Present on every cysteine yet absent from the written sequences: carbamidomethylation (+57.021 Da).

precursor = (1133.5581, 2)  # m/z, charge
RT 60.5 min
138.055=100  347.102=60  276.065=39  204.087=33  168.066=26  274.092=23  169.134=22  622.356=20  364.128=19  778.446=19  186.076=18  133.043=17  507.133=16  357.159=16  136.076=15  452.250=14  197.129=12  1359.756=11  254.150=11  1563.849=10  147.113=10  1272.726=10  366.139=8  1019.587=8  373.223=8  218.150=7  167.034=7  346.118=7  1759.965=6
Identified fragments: 133.043 [a1]; 147.113 [y1]; 169.134 [int PV-CO]; 197.129 [int PV]; 218.150 [y2]; 254.150 [int PVG]; 276.065 [b2]; 347.102 [b3]; 357.159 [int CPV]; 452.250 [y4]; 507.133 [b4]; 622.356 [y6]; 778.446 [y8]; 1019.587 [y10]; 1272.726 [y13]; 1359.756 [y14]; 1563.849 [y16]; 1759.965 [y18]
Top candidate: CDACPVGFSGPVLQGVGISFAK
Confidence in the match: 99%
Modifications: only the fixed ones | Chemical formula: C100H156N26O30S2 | Theoretical neutral mass: 2265.0922 Da | Error: +4.2 ppm | Matched intensity: 54% | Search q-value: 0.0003 | Protein match: Thrombospondin-4 (THBS4, F7E0P3) | Location: 350-371 | Species: Equus caballus | Observed mass: 2265.102 Da

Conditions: The sample under study is from Equus caballus. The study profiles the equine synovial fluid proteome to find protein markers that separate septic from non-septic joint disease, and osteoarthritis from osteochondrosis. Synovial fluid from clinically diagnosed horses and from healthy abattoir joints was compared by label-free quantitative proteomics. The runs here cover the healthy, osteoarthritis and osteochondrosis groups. Conditions of this sample: material: synovial fluid; health: osteoarthritis; extract: ProteoMiner low-abundance protein enrichment, on-bead tryptic digest. Proteins were proteolysed with trypsin. Instrument = Q Exactive.